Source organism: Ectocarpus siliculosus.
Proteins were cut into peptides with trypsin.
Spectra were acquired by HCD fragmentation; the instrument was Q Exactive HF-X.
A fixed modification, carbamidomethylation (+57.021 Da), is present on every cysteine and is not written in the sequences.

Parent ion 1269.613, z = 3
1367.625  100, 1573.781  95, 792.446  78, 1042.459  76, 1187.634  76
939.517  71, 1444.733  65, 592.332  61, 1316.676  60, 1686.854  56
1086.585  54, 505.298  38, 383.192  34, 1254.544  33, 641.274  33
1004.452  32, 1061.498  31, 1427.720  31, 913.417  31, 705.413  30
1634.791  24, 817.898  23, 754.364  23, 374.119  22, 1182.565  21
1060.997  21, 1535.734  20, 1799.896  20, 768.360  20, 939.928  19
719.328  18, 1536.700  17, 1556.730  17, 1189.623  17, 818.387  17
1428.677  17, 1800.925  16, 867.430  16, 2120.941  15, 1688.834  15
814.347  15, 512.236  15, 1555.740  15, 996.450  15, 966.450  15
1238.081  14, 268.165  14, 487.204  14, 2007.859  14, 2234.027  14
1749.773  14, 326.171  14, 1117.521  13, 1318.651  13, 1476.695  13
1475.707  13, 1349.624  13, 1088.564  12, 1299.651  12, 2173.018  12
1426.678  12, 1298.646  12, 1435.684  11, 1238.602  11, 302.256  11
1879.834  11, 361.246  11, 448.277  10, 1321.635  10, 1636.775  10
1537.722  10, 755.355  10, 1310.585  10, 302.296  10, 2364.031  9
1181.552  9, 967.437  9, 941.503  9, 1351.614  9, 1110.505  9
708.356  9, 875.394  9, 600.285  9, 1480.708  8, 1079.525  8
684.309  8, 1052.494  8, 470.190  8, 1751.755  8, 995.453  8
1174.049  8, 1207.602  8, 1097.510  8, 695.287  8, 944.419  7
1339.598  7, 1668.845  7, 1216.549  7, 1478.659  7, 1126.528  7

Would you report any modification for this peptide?
No modifications to list.

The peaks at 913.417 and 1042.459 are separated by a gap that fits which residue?
The peaks are 129.042 apart, matching glutamate (E) with residue mass 129.043.

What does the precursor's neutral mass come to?
M = (m/z − 1.00728) × 3 = 3805.817 Da.

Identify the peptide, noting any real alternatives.
1. GETNQFHVEPDLPAVDEELLEQETFFSLSGSITK | secure, 99%

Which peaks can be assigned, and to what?
1367.625 b12
1573.781 y14
792.446 y8
1042.459 b9
1187.634 y11
939.517 y9
1444.733 y13
592.332 y6
1316.676 y12
1686.854 y15
1086.585 y10
505.298 y5
383.192 internal-PAVD
1254.544 b11
641.274 internal-PAVDEE
1004.452 b18(2+)
1061.498 b19(2+) M+1
1427.720 y13-NH3
913.417 b8
705.413 y7
1634.791 b15
817.898 b15(2+)
374.119 internal-DEE
1060.997 b19(2+)
1535.734 b14
768.360 b14(2+)
939.928 b17(2+)
1556.730 y14-NH3
2120.941 b19
814.347 b7
512.236 internal-PAVDE
1555.740 y14-H2O
268.165 internal-PAV
487.204 internal-DEEL
2007.859 b18
2234.027 b20
1749.773 b16
326.171 internal-VEP
1117.521 b20(2+)
1349.624 b12-H2O
1299.651 y12-NH3
2173.018 y19
1298.646 y12-H2O
361.246 y3
448.277 y4
1310.585 b23(2+)
875.394 b16(2+)
684.309 b12(2+)
1052.494 b19-NH3(2+)
995.453 b18-H2O(2+)
1668.845 y15-H2O